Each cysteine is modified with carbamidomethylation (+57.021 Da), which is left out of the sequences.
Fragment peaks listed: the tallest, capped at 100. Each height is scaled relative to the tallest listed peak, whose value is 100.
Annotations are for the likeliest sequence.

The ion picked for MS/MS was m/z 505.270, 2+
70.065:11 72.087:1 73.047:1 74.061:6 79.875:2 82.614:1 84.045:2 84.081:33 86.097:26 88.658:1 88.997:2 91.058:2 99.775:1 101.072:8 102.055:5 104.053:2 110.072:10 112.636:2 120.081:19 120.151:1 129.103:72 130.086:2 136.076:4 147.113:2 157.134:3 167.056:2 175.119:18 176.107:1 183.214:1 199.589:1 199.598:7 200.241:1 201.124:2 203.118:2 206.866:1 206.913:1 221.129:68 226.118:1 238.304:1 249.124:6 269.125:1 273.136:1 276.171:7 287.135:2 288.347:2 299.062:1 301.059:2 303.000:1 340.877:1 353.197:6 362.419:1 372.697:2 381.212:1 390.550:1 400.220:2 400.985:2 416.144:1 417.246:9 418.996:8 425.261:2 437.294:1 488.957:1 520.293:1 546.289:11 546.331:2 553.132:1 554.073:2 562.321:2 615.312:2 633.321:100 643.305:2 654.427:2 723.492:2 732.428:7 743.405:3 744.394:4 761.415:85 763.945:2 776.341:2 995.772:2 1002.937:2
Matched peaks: 633.32 is y5+, 761.42 is y6+, 221.13 is a2+, 84.08 is imm(K-NH3), 86.10 is imm(L/I), 120.08 is imm(F), 175.12 is y1+, 546.29 is y4+, 417.25 is y3+, 276.17 is internal FK, 74.06 is a1+, 249.12 is b2+, 102.06 is imm(E), 744.39 is y6-NH3+, 743.41 is y6-H2O+, 615.31 is y5-H2O+, 287.14 is y2-NH3+, 84.05 is imm(E-H2O), 400.22 is y3-NH3+, 372.70 is y6-NH3++, 381.21 is y6++
Likeliest peptide: TFKSELER 99%
Monoisotopic mass: 1008.5240 Da
Intensity explained: 66%
Bond coverage: 5 of 7
From protein: Antigen Sm21.7 (SM21.7, P32070)
Location: 133-140
Species: Schistosoma mansoni
Precursor neutral mass: 1008.525 Da

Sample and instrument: The analysed material came from Schistosoma mansoni. Protein digestion was performed with trypsin.